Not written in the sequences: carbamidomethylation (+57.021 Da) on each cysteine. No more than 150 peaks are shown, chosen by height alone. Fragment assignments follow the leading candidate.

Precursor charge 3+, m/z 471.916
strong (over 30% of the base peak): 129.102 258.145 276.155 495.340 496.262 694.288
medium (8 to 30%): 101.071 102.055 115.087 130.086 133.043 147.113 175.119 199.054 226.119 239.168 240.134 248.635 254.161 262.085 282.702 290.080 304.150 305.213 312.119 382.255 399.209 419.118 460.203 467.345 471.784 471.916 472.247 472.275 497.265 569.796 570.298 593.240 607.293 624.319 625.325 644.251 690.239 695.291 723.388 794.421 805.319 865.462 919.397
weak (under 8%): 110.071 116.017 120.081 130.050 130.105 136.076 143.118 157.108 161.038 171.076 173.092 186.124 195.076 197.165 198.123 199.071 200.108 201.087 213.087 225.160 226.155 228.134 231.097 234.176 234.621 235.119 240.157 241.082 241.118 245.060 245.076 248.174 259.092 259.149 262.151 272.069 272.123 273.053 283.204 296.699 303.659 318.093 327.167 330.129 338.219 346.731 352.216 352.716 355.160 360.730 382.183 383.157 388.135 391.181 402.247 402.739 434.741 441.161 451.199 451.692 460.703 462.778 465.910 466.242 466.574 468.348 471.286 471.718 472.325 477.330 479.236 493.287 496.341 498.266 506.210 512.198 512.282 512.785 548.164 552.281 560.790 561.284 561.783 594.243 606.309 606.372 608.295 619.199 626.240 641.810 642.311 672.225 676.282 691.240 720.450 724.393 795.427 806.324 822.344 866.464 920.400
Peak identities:
147.113  y1
276.155  y2
391.181  y3
506.210  y4
593.240  y5
694.288  y6
822.344  y7
919.397  y8
460.203  y8^2
254.161  b2
382.255  b3
495.340  b4
248.174  b4^2
296.699  b5^2
720.450  b6
360.730  b6^2
512.282  b9^2
569.796  b10^2
129.102  y1-H2O
130.086  y1-NH3
258.145  y2-H2O
676.282  y6-H2O
805.319  y7-NH3
451.199  y8-H2O^2
451.692  y8-NH3^2
477.330  b4-H2O
239.168  b4-H2O^2
352.216  b6-NH3^2
402.247  b7-H2O^2
402.739  b7-NH3^2
560.790  b10-H2O^2
561.284  b10-NH3^2
467.345  a4
465.910  precursor-H2O^3
466.242  precursor-NH3^3
471.916  precursor^3
318.093  internal-SDD
327.167  internal-PQT
644.251  internal-PQTSDD
101.071  immonium Q
102.055  immonium E
130.105  y1-H2O isotope
259.149  y2-H2O isotope
352.716  b6-NH3^2 isotope
460.703  y8^2 isotope
466.574  precursor-NH3^3 isotope
468.348  a4 isotope
472.247  precursor^3 isotope
496.341  b4 isotope
512.785  b9^2 isotope
561.783  b10-NH3^2 isotope
570.298  b10^2 isotope
594.243  y5 isotope
695.291  y6 isotope
806.324  y7-NH3 isotope
920.400  y8 isotope
Peptide: RPKLPQTSDDEK
Confidence: high, 99%
Lower-ranked matches: -
Modified residues: none
Formula: C59H100N18O22
Monoisotopic mass: 1412.7260 Da
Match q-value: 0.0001
Source protein: SRA stem-loop-interacting RNA-binding protein, mitochondrial (SLIRP, Q9GZT3)
Protein positions: 95-106
Order not shown by the fragments: R1-P2
Further peaks fit a co-eluting peptide: CEEEAAVQPHSR, charge 3, m/z 471.55; its peaks: y1 175.119, y2 262.151, b2 290.080, y3 399.209, y4 496.262, b4 548.164, b5 619.199, y5 624.319, b6 690.239, y6 723.388, y7 794.421, y8 865.462

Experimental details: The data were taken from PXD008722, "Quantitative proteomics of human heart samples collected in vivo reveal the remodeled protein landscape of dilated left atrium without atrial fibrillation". The sample analysed here came from Homo sapiens. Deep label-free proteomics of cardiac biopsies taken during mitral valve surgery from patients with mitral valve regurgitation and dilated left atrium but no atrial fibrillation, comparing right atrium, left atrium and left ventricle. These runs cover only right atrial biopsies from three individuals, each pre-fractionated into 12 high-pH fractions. Digested with trypsin. The spectra come from Q Exactive, and fragmentation was by HCD.